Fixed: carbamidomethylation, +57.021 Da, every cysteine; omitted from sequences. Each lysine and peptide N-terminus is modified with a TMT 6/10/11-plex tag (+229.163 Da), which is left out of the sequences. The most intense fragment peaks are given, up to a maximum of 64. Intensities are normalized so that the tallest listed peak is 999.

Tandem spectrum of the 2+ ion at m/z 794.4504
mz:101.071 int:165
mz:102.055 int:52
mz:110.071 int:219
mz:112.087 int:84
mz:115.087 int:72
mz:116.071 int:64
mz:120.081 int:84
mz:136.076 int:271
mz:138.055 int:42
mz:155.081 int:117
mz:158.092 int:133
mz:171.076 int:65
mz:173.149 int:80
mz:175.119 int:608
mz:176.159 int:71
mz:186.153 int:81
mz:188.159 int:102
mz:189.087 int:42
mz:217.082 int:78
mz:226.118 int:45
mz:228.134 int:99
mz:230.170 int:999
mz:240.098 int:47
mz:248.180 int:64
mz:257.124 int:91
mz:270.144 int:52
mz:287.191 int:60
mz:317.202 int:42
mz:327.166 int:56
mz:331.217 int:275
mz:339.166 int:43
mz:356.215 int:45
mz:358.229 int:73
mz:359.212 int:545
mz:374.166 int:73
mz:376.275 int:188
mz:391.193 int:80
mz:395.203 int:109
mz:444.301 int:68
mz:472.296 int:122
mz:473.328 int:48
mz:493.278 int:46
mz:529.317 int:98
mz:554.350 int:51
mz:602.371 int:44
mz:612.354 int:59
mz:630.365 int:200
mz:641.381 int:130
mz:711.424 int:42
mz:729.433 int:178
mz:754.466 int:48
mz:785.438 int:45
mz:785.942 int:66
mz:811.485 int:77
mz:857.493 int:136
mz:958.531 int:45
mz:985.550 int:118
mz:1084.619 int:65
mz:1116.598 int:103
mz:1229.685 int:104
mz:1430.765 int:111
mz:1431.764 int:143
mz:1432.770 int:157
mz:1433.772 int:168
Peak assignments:
m/z 175.119: y1
m/z 391.193: y3
m/z 958.531: y8
m/z 1116.598: y10
m/z 1229.685: y11
m/z 359.212: b1
m/z 472.296: b2
m/z 529.317: b3
m/z 630.365: b4
m/z 729.433: b5
m/z 857.493: b6
m/z 985.550: b7
m/z 1084.619: b8
m/z 158.092: y1-NH3
m/z 374.166: y3-NH3
m/z 612.354: b4-H2O
m/z 711.424: b5-H2O
m/z 331.217: a1
m/z 444.301: a2
m/z 602.371: a4
m/z 785.438: p-H2O++
m/z 189.087: internal SE-CO
m/z 217.082: internal SE
m/z 228.134: internal VQ
m/z 257.124: internal QQ
m/z 101.071: Imm-Q
m/z 102.055: Imm-E
m/z 112.087: Imm-R-NH3
m/z 230.170: whole tag
m/z 785.942: p-H2O++ M+1
First choice: Q(deam)LGTVQQVISER
Confidence: confident
Other possibilities: none
Chemical formula: C65[13C]4H119N18[15N]O23; Theoretical neutral mass: 1586.8831 Da; Error: +2.0 ppm; Cleavages seen: 10 of 11; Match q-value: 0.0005; Protein: Collagen alpha-3(VI) chain (COL6A3, P12111); Position in protein: 1193-1204

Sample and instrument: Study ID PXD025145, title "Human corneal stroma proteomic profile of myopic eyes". Derived from Homo sapiens. Cleavage enzyme: trypsin. The mass spectrometer used was Q Exactive, with HCD as the fragmentation method.